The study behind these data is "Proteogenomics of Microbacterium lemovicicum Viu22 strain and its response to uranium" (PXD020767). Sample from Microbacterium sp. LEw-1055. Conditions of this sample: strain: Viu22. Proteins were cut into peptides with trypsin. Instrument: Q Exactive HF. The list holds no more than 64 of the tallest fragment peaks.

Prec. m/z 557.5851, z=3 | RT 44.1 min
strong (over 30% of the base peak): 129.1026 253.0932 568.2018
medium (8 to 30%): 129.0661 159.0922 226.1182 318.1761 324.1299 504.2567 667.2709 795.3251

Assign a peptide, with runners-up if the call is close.
DHAEDVQAATEWGNK (0.99)

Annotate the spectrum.
318.18 is y3 +GNK | 504.26 is y4 +W | 253.09 is b2 +DH | 324.13 is b3 +A | 568.20 is b5 +ED | 667.27 is b6 +V | 795.33 is b7 +Q | 129.10 is y1-H2O | 159.09 is immonium W

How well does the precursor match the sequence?
We calculate m/z 557.5850, so the error is +0.1 ppm.

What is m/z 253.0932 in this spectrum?
The annotation at m/z 253.0932 is b2, which stands for the first 2 residues (DH), charge 1+.